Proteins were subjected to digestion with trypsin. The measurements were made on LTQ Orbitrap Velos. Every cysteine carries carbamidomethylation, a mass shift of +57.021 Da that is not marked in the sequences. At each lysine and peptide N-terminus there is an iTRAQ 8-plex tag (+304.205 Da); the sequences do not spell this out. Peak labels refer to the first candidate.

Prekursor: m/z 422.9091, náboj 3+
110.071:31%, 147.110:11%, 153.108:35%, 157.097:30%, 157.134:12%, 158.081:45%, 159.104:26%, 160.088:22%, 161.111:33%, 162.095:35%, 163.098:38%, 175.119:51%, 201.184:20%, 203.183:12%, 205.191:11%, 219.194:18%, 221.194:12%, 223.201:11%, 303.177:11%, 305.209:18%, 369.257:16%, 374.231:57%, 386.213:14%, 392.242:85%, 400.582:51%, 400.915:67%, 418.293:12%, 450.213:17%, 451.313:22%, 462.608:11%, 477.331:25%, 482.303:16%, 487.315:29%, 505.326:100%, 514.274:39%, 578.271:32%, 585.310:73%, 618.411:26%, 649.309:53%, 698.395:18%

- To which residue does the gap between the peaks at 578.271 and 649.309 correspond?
  The observed gap, 71.038, agrees with the residue mass of alanine (A), 71.037.

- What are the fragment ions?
  y1 = 175.119; y2 = 303.177; y3 = 450.213; y4 = 578.271; y5 = 649.309; b1 = 392.242; b2 = 505.326; b3 = 618.411; y3-CH4SO = 386.213; y4-CH4SO = 514.274; y5-CH4SO = 585.310; y6-CH4SO = 698.395; b2-H2O = 487.315; a2 = 477.331

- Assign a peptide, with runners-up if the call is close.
  SLLAQM[Oxidation]QR
Probability: 0.99
Could also be: -

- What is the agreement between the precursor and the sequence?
  m/z calculated: 422.9096. Resulting error: -1.1 ppm.

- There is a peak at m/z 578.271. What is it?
  m/z 578.271 represents y4, namely the last 4 residues (QMQR), charge 1+.

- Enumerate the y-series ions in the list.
  y1, y2, y3, y4 and y5.